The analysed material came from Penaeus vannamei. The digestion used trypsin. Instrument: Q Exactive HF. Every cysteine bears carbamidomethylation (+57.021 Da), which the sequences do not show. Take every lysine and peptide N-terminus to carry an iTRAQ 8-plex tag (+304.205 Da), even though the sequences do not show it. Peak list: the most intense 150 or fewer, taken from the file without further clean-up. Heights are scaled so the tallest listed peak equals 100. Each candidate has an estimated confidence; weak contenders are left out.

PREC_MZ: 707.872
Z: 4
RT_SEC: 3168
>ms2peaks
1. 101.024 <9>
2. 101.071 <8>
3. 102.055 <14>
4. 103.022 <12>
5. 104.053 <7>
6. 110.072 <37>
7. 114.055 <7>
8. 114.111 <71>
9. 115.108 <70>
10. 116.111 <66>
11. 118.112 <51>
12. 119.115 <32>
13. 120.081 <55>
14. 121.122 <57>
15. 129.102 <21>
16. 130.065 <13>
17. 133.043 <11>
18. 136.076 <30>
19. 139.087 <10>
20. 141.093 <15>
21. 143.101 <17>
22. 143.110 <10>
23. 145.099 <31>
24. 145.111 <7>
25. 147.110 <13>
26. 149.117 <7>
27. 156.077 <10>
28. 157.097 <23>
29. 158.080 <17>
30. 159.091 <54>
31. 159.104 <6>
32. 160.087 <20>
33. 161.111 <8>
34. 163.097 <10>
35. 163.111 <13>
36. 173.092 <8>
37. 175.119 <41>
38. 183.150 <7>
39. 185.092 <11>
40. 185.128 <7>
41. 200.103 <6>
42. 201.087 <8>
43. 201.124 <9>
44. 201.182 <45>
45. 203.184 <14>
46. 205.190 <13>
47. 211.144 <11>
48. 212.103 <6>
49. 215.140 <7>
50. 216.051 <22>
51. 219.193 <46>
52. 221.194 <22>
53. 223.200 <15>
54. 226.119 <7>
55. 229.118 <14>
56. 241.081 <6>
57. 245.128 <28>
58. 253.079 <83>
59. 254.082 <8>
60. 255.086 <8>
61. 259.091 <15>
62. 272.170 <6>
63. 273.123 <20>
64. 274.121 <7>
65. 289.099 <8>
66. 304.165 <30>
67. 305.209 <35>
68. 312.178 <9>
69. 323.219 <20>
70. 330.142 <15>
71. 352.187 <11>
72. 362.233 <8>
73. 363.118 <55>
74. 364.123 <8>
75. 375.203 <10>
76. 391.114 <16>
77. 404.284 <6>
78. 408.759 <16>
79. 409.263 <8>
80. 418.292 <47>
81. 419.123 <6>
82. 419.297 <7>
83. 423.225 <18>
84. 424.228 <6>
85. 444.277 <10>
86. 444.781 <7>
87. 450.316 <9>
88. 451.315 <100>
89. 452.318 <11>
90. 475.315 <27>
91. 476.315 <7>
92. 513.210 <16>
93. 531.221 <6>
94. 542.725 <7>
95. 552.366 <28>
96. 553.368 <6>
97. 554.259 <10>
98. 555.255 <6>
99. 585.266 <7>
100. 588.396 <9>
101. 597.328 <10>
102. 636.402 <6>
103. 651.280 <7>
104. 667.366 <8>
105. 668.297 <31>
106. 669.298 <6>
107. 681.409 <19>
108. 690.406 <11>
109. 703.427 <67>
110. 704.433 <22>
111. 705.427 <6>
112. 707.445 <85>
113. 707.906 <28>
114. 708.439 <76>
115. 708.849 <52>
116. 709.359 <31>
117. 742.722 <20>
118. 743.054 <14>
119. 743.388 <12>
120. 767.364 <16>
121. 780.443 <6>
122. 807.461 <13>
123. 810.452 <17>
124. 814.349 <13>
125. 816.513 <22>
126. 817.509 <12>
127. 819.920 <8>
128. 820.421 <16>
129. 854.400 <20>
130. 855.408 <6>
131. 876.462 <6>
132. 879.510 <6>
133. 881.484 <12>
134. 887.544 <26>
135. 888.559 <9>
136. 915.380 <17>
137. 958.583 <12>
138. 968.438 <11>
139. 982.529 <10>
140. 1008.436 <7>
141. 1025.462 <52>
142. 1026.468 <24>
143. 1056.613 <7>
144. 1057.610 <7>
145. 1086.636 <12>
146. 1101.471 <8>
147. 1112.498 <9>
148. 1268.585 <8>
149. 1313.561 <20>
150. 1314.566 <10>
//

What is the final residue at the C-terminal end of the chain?
Lysine, i.e. K.

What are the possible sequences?
* GILDIAAQCEEAGLTTAEETK: 0.99

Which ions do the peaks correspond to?
451.315 → y1+
114.111 → tag reporter
115.108 → tag reporter
703.427 → b4+
116.111 → tag reporter
121.122 → tag reporter
118.112 → tag reporter
305.209 → intact tag
119.115 → tag reporter
552.366 → y2+
475.315 → b2+
887.544 → b6+
816.513 → b5+
704.433 → b4+ M+1
681.409 → y3+
810.452 → y4+
102.055 → imm E
881.484 → y5+
1086.636 → b8+
817.509 → b5+ M+1
958.583 → b7+
133.043 → imm C(cam)
452.318 → y1+ M+1
982.529 → y6+
588.396 → b3+
101.071 → imm Q
362.233 → b1+
476.315 → b2+ M+1
553.368 → y2+ M+1

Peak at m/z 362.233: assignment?
The peak at m/z 362.233 comes from b1+, that is, the first residue (G), charge 1+.

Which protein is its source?
BTB domain-containing protein (C7M84_017775, A0A3R7T196), residues 226 to 246.

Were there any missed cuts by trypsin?
None were missed.